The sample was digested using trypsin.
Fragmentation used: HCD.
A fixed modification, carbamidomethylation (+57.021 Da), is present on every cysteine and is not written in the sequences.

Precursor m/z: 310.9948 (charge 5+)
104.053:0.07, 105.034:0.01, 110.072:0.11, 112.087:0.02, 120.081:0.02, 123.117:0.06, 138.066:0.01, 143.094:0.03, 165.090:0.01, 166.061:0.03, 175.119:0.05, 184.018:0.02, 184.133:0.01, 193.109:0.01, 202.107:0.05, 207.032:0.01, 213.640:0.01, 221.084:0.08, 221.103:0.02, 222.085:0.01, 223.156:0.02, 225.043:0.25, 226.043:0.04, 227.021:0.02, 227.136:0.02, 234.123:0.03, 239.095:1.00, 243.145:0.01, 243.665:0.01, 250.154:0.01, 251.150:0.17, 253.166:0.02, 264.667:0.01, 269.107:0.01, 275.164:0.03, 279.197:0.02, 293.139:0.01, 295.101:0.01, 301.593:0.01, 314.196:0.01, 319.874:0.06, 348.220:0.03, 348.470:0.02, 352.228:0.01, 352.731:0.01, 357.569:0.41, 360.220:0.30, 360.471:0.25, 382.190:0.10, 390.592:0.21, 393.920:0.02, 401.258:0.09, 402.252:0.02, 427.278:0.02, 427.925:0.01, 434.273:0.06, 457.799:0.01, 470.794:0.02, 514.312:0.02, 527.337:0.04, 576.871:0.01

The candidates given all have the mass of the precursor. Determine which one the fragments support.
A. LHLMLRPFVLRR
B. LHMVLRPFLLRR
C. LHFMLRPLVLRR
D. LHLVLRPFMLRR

Option B.

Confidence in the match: 99%
Fragment ions: 357.569: y(8)(3+) | 390.592: y(9)(3+) | 251.150: b(2) | 110.072: H immonium | 382.190: b(3) | 401.258: y(6)(2+) | 104.053: M immonium | 434.273: y(10)(3+) | 319.874: y(7)(3+) | 175.119: y(1) | 527.337: y(8)-NH3(2+) | 279.197: y(4)(2+) | 223.156: a(2) | 112.087: R-NH3 immonium | 120.081: F immonium | 427.278: y(3)-NH3 | 514.312: int LRPF | 470.794: y(7)-NH3(2+) | 314.196: y(2)-NH3 | 352.731: y(5)(2+) | 576.871: y(9)-NH3(2+)